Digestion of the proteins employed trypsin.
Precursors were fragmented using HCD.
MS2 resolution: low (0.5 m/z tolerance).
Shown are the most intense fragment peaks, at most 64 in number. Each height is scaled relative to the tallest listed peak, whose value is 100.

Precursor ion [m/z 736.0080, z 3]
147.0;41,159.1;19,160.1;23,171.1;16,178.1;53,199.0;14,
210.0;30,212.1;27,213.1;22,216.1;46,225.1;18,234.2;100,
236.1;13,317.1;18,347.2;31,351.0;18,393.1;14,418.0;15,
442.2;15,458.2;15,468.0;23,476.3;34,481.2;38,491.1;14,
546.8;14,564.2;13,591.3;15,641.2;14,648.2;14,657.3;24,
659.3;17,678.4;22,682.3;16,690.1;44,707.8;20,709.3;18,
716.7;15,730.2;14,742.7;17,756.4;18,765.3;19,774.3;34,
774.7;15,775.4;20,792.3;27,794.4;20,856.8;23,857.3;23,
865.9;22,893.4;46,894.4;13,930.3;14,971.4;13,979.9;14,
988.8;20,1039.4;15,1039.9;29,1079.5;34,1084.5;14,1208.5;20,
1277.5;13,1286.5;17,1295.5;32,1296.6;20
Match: KTSQLTDHSEE(cam)TNSDELSK
Confidence in the match: 85%
Close rivals: KTSQLTDHSE(cam)ETNSDELSK 5%
Formula: C88H144N26O40
Precursor mass error: -0.5 ppm
Bonds covered: 16 of 18
Observed mass: 2205.002 Da
Fragment matches (first sequence):
147.0;41 [y1],159.1;19 [b3^2],160.1;23 [none],171.1;16 [none],178.1;53 [none],199.0;14 [none],
210.0;30 [none],212.1;27 [b2-H2O],213.1;22 [none],216.1;46 [y2-H2O],225.1;18 [none],234.2;100 [y2],
236.1;13 [none],317.1;18 [b3],347.2;31 [y3],351.0;18 [none],393.1;14 [none],418.0;15 [none],
442.2;15 [none],458.2;15 [y4-H2O],468.0;23 [none],476.3;34 [y4],481.2;38 [none],491.1;14 [none],
546.8;14 [none],564.2;13 [b10^2],591.3;15 [y5],641.2;14 [none],648.2;14 [y11^2 or b11-H2O^2],657.3;24 [b11^2],
659.3;17 [b6],678.4;22 [y6],682.3;16 [none],690.1;44 [none],707.8;20 [b12^2 or y12-H2O^2],709.3;18 [none],
716.7;15 [y12^2],730.2;14 [parent-H2O^3],742.7;17 [none],756.4;18 [none],765.3;19 [none],774.3;34 [y13^2 or b7],
774.7;15 [none],775.4;20 [none],792.3;27 [y7],794.4;20 [none],856.8;23 [none],857.3;23 [none],
865.9;22 [b15^2],893.4;46 [y8],894.4;13 [y8+i],930.3;14 [b16^2],971.4;13 [none],979.9;14 [none],
988.8;20 [y17^2],1039.4;15 [none],1039.9;29 [y18^2],1079.5;34 [y9],1084.5;14 [none],1208.5;20 [y10],
1277.5;13 [y11-H2O],1286.5;17 [none],1295.5;32 [y11],1296.6;20 [y11+i]